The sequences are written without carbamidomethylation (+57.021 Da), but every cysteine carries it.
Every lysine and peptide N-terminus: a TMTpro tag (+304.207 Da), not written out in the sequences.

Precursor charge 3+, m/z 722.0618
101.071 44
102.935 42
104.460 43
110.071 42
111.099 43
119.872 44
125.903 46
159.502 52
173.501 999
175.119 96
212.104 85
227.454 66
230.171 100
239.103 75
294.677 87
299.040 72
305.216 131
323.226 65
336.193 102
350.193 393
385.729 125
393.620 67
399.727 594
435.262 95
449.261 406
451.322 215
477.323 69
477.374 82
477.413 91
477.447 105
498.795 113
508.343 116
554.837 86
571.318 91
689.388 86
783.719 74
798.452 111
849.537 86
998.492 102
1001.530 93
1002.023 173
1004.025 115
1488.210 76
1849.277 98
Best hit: EHQVVVVAGDTGCGK (0.99)
Theoretical neutral mass: 2163.1603 Da
Explained intensity: 40%
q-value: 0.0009
Protein: Probable ATP-dependent RNA helicase DHX34 (Dhx34, Q9DBV3)
Protein positions: 179-193
Marked peaks:
101.071 44 immonium Q
102.935 42 ?
104.460 43 ?
110.071 42 immonium H
111.099 43 ?
119.872 44 ?
125.903 46 ?
159.502 52 ?
173.501 999 ?
175.119 96 ?
212.104 85 ?
227.454 66 ?
230.171 100 ?
239.103 75 ?
294.677 87 ?
299.040 72 ?
305.216 131 intact tag
323.226 65 ?
336.193 102 ?
350.193 393 b3^2
385.729 125 ?
393.620 67 ?
399.727 594 b4^2
435.262 95 ?
449.261 406 b5^2
451.322 215 y1
477.323 69 ?
477.374 82 ?
477.413 91 ?
477.447 105 ?
498.795 113 b6^2
508.343 116 y2
554.837 86 ?
571.318 91 b2
689.388 86 ?
783.719 74 ?
798.452 111 b4
849.537 86 ?
998.492 102 y7
1001.530 93 ?
1002.023 173 ?
1004.025 115 ?
1488.210 76 ?
1849.277 98 ?

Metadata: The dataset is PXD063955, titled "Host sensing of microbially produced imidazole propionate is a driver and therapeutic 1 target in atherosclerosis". Species: Mus musculus. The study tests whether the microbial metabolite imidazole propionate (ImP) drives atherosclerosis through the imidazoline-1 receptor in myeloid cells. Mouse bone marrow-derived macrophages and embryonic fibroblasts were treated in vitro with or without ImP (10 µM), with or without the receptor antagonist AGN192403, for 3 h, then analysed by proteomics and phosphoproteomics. Protease for the digest: trypsin. Note that the data were acquired on Orbitrap Fusion with HCD fragmentation.